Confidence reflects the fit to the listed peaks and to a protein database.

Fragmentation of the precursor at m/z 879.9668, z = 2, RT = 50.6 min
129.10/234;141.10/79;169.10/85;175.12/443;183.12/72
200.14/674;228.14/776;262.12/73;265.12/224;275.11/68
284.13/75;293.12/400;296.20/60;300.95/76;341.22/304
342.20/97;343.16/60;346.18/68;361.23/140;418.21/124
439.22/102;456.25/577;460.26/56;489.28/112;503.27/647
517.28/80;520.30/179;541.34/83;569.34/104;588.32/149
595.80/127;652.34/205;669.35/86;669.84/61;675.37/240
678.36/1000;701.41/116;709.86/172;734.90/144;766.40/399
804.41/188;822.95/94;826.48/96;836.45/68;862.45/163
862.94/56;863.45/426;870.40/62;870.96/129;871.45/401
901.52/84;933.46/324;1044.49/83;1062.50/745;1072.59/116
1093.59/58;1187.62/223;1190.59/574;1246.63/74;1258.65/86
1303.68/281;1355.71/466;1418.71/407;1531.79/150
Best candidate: NLLDLKEEEWQSVR
How sure: firm
Formula: C77H123N21O26; Error: +13.8 ppm; Share of listed intensity explained: 56%; Bond coverage: 11 of 13; Measured neutral mass: 1757.919 Da; Order not shown by the fragments: Q11-V13
Fragment matches:
b2 228.14
y8 1062.50
a2 200.14
b4 456.25
y9 1190.59
y1 175.12
y11 1418.71
precursor-NH3++ 871.45
y12++ 766.40
y7 933.46
b3 341.22
y10 1303.68
y5 675.37
y10++ 652.34
y6 804.41
y11++ 709.86
y12 1531.79
precursor-H2O++ 870.96
y9++ 595.80
y4 489.28
b5 569.34
b4-NH3 439.22
internal-LLD 342.20
b7 826.48
y13++ 822.95
y8-H2O 1044.49
a5 541.34
Likely also present: EYLPADGNSLLAVQDR (2+, m/z 880.96): b2 293.12, y3 418.21, y4 517.28, y5 588.32, y6 701.41, y8 901.52, y10 1072.59, y11 1187.62, y12 1258.65, y13 1355.71

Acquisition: Recorded for this sample: material: bacterial cells; medium: meat simulation medium; time: exponential growth phase. Digest: trypsin. Mass spectrometer Q Exactive HF-X, fragmentation HCD.